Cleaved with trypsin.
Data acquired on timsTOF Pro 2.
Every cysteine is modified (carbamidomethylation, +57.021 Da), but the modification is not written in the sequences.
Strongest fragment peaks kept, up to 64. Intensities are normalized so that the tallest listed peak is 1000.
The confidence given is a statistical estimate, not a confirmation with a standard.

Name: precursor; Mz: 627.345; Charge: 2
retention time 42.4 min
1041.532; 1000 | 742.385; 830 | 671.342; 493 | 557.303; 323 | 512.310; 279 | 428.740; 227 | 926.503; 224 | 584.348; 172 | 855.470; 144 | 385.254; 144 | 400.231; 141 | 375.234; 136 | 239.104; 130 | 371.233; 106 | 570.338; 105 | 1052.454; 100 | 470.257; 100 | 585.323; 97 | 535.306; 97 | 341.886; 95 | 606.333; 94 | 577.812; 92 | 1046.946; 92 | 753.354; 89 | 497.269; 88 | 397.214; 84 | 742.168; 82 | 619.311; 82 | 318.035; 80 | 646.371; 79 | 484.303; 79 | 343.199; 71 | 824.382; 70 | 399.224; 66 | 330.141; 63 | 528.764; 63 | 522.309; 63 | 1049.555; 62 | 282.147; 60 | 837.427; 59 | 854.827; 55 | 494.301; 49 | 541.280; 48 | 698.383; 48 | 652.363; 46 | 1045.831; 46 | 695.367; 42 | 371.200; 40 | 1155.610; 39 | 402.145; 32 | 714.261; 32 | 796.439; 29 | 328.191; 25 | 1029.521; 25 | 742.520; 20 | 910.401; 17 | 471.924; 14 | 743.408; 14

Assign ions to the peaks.
* 328.191 = b3
* 330.141 = y3-NH3
* 399.224 = b4
* 494.301 = b5-H2O
* 512.310 = b5
* 557.303 = y5
* 577.812 = y11^2
* 671.342 = y6
* 742.385 = y7
* 855.470 = y8
* 926.503 = y9
* 1041.532 = y10

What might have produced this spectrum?
VIN(deam)ALANPIDGR
Assignment confidence: secure

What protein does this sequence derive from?
ATP synthase subunit alpha, chloroplastic (atpA, P56757), residues 108 to 119.

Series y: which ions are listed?
y5, y6, y7, y8, y9, y10 and y11.